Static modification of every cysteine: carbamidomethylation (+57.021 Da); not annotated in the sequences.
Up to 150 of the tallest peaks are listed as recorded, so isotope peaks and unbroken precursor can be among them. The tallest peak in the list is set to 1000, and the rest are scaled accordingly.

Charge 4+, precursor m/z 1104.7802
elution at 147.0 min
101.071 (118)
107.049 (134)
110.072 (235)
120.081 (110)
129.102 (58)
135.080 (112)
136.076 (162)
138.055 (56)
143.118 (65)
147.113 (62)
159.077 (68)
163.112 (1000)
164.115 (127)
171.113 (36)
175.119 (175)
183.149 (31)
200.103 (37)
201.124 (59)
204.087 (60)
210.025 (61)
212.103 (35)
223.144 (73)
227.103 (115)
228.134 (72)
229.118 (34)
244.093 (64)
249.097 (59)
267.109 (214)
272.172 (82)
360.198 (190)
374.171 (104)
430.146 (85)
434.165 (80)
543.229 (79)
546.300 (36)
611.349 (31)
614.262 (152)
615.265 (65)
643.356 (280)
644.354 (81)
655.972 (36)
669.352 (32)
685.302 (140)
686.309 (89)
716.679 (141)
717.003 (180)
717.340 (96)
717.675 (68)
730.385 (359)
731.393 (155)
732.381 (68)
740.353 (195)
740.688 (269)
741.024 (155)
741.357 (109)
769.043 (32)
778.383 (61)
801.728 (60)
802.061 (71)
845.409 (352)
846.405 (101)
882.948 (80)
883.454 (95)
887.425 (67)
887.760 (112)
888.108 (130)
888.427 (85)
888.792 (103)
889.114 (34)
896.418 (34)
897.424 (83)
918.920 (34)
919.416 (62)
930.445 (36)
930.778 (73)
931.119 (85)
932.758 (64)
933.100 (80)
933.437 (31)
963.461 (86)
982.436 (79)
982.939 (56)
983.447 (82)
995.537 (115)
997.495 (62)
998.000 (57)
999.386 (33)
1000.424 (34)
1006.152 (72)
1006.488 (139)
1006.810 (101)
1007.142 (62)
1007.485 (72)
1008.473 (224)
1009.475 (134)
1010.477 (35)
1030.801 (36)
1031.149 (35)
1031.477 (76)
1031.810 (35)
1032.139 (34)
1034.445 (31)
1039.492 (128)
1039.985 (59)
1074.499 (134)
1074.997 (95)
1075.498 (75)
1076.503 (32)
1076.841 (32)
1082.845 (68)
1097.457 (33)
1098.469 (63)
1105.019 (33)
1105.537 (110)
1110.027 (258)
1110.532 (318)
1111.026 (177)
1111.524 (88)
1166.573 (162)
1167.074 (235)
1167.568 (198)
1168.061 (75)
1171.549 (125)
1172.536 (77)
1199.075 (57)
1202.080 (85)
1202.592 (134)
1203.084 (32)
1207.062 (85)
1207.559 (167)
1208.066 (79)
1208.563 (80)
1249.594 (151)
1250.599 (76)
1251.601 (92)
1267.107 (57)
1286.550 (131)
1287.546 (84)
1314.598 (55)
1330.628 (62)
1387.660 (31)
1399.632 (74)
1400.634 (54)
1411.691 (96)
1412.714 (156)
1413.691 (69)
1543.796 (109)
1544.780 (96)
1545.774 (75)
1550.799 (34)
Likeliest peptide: HEAFESDLAAHQDRVEQIAAIAQELNELDYYDSPSVNAR with an M+1 precursor
Estimated confidence: 0.90
Other contenders: -
Mods: none; Chemical formula: C190H288N54O68; Calculated monoisotopic mass: 4414.0738 Da; Matched intensity: 48%; Bonds covered: 19 of 38; Source protein: Alpha-actinin-1 (ACTN1, P12814); Residues: 437-475; Observed mass: 4415.092 Da (M+1 peak); Order not shown by the fragments: H1-E2, A3-E5, S6-A9, A10-Q17, I18-A19, Q23-E24, L25-E27, S35-V36, N37-A38
Identified fragments: 101.071: imm(Q) | 110.072: imm(H) | 120.081: imm(F) | 136.076: imm(Y) | 175.119: y1 | 249.097: b2-H2O | 267.109: b2 | 360.198: y3 | 546.300: y5 | 614.262: b5 | 615.265: b5 iso1 | 643.356: y6 | 644.354: y6 iso1 | 716.679: b19^3 | 730.385: y7 | 731.393: y7 iso1 | 740.353: b20^3 | 740.688: b20^3 iso1 | 741.024: b20^3 iso2 | 741.357: b20^3 iso3 | 801.728: b22^3 | 802.061: b22^3 iso1 | 845.409: y8 | 887.425: b24^3 | 887.760: b24^3 iso1 | 982.436: b17^2 | 982.939: b17^2 iso1 | 983.447: b17^2 iso2 | 1000.424: b9 | 1006.152: b27^3 | 1006.488: b27^3 iso1 | 1008.473: y9 | 1009.475: y9 iso1 | 1010.477: y9 iso2 | 1074.499: b19^2 | 1074.997: b19^2 iso1 | 1075.498: b19^2 iso2 | 1110.027: b20^2 | 1110.532: b20^2 iso1 | 1111.026: b20^2 iso2 | 1111.524: b20^2 iso3 | 1166.573: b21^2 | 1167.074: b21^2 iso1 | 1167.568: b21^2 iso2 | 1168.061: b21^2 iso3 | 1171.549: y10 | 1202.080: b22^2 | 1202.592: b22^2 iso1 | 1203.084: b22^2 iso2 | 1286.550: y11 | 1287.546: y11 iso1 | 1330.628: b24^2 | 1399.632: y12 | 1400.634: y12 iso1

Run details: Material from Homo sapiens was analysed. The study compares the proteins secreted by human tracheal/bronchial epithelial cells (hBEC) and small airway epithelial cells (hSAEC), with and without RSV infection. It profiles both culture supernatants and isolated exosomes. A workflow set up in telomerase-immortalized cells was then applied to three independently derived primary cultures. Digestion protease: trypsin. Method used for fragmentation: HCD.